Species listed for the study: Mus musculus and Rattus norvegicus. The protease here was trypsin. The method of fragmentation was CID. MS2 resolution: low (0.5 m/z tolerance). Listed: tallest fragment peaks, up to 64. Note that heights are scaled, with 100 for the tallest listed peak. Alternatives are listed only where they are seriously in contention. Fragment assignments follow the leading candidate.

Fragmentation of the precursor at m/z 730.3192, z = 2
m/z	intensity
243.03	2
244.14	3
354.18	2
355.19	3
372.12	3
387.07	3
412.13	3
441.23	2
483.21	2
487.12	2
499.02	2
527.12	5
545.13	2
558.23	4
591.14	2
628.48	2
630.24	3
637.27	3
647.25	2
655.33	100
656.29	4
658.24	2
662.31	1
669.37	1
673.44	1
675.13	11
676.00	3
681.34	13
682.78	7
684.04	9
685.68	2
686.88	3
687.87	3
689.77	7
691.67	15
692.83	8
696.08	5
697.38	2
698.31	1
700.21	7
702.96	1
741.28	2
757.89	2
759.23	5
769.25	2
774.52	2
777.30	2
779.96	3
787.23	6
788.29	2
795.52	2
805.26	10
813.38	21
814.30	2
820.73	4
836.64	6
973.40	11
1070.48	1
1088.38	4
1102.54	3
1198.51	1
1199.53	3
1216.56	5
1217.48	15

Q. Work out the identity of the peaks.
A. 655.33 [y(6)], 813.38 [y(8)], 1217.48 [y(11)], 973.40 [y(9)], 805.26 [b(7)], 787.23 [b(7)-H2O], 1216.56 [b(11)], 558.23 [y(5)], 1088.38 [b(10)], 656.29 [y(6) 13C], 355.19 [y(3)-NH3], 637.27 [y(6)-H2O], 1102.54 [y(10)], 244.14 [y(2)], 372.12 [y(3)], 354.18 [y(3)-H2O], 788.29 [b(7)-H2O 13C], 814.30 [y(8) 13C]

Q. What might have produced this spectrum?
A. LES[+27.9949]EC[+57.0215]SAPGEQPK (0.85)

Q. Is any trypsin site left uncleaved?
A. There are none.